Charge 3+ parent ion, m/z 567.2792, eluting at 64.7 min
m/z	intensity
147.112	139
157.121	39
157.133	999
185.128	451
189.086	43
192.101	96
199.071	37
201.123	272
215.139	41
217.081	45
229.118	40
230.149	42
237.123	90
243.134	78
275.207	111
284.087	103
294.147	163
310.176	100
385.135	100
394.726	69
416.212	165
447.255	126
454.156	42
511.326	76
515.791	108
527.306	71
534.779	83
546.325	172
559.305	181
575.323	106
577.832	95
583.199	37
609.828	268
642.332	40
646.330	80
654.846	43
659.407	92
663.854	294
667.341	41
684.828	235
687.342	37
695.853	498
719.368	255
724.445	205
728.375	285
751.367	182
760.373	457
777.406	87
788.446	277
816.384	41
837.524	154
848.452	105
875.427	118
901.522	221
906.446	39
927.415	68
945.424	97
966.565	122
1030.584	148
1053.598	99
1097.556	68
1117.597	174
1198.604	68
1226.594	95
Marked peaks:
| m/z | ion |
|---|---|
| 147.11 | y1 +K |
| 275.21 | y2 +K |
| 447.26 | y4 +GD |
| 546.33 | y5 +V |
| 659.41 | y6 +L |
| 760.37 | y15-17(2+) |
| 237.12 | a2 |
| 294.15 | a3 |
Best match: YTGM(ox)EADGSLLVGDKK
Posterior probability: 90%
Chemical formula: C72H118N18O27S | Monoisotopic mass: 1698.8135 Da | Intensity explained: 14% | Bonds covered: 5 of 15 | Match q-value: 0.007 | Species: Bdellovibrio bacteriovorus | Observed mass: 1698.816 Da | Stretches of unproven order: Y1-L10, G13-D14

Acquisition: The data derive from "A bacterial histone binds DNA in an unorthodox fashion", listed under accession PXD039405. Sample conditions: organism: Bdellovibrio bacteriovorus; material: cells; extract: whole cell extract; method: Q Exactive, HCD, 120 min gradient. Digest: trypsin. For these spectra the fragmentation method was HCD.